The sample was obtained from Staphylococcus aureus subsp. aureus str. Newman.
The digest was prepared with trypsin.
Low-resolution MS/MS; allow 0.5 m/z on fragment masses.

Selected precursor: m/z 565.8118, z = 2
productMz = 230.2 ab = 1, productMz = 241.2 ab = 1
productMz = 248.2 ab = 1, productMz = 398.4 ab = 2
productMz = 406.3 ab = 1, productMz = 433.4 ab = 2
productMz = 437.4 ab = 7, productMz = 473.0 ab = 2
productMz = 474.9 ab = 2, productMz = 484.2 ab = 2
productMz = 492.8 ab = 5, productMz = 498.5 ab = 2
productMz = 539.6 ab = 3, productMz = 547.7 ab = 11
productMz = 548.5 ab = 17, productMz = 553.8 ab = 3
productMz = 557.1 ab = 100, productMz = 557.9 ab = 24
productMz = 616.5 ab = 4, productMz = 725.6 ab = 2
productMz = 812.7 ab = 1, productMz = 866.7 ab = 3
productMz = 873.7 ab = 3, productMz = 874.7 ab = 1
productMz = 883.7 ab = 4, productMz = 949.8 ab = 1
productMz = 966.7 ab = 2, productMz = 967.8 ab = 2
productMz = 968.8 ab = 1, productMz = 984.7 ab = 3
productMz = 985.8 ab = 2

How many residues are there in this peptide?
Number of residues: 10.

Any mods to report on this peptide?
None to report.

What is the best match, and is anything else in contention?
QETRPLSATK
Estimated confidence: 99%

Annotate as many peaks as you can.
b2-NH3 = 241.2 | y4 = 406.3 | y8++ = 437.4 | b4-NH3 = 498.5 | precursor-H2O++ = 557.1 | y6 = 616.5 | b8-NH3 = 866.7 | y8 = 873.7 | y8 isotope = 874.7 | b8 = 883.7

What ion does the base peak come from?
The peak at m/z 557.1 comes from precursor-H2O++, that is, the whole peptide after loss of water.